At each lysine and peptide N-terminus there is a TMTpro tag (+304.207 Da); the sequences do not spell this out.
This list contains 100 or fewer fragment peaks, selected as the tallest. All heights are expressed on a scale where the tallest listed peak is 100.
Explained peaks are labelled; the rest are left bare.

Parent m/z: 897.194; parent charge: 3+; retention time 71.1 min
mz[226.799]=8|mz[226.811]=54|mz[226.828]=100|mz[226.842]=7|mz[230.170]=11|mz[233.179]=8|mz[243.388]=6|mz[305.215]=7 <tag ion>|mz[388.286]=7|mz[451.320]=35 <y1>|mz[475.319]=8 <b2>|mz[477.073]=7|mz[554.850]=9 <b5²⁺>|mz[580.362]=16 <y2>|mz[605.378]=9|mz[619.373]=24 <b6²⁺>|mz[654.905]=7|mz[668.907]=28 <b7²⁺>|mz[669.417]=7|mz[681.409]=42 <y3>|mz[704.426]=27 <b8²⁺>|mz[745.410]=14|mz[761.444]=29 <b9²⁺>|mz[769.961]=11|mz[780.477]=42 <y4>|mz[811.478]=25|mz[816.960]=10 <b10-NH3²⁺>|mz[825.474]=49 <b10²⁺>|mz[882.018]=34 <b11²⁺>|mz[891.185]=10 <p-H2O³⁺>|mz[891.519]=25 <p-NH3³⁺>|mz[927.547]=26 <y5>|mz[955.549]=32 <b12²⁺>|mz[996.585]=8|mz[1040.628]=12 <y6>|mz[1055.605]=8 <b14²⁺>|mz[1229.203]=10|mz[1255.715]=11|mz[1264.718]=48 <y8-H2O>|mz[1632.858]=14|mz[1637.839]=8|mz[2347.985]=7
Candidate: GLSNKEVANQLFVTEK
Certainty: 99%
PTMs: only the fixed ones | Calculated monoisotopic mass: 2688.5632 Da | Explained intensity: 61% | Backbone bonds with an ion: 12 of 15 | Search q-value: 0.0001 | Taxon: Bdellovibrio bacteriovorus | Order not fixed by the main ion series: G1-L2, S3-K5

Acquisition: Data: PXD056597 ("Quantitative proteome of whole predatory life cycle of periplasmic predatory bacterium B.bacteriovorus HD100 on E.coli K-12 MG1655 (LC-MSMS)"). Taxonomy: Bdellovibrio bacteriovorus HD100. Conditions of this sample: strain: HD100 and K-12 MG1655; material: cell pellet; genotype: wild type; medium: Ca/HEPES buffer. Digestion protease: trypsin. The instrument used was Orbitrap Fusion Lumos.